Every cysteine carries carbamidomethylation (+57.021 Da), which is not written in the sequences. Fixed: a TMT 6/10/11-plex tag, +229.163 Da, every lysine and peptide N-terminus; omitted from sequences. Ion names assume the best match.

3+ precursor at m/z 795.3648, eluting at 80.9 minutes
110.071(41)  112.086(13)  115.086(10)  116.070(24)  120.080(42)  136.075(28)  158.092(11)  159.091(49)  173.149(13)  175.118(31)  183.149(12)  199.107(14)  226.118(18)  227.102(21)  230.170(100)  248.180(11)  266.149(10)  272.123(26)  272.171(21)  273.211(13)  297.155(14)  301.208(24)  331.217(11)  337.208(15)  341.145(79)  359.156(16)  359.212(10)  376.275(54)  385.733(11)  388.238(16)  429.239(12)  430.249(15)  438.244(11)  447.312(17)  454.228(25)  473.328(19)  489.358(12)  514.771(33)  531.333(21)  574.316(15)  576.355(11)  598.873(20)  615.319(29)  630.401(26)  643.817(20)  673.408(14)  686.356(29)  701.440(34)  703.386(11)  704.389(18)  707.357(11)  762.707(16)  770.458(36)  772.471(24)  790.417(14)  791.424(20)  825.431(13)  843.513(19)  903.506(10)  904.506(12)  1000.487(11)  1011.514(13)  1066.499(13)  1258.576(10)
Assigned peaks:
175.12 y1 +R
615.32 y6
686.36 y7 +A
514.77 y9^2+ +WR
643.82 y11^2+ +EE
301.21 b1 +A
388.24 b2 +S
574.32 b3 +W
158.09 y1-17
825.43 y8-17
1011.51 y9-17
1000.49 b7-98
1258.58 b9-98
273.21 a1
762.71 parent-98^3+
297.16 APQ internal
112.09 imm R-17
159.09 imm W
230.17 tag ion
Peptide call: ASWES[Phospho]LDEEWRAPQAGSR
Probability: 90%
Mods: phosphorylation on S5
Molecular formula: C97[13C]4H152N28[15N]O36P
Share of listed intensity explained: 34%
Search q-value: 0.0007
Source protein: Cdc42 effector protein 1 (CDC42EP1, Q00587)
Location: 349-366
Taxon: Homo sapiens

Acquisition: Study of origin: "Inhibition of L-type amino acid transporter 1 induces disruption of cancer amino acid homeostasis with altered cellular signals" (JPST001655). The sample derives from Homo sapiens. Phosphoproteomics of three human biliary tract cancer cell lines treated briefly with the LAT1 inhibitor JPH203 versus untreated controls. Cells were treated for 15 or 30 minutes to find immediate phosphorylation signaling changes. Sample conditions: material: biliary tract cancer cells; strain: KKU-100; time: 15 min; extract: Fe(III)-IMAC phosphopeptide enrichment. Proteins were digested with trypsin. Measurements were performed with Q Exactive as the instrument.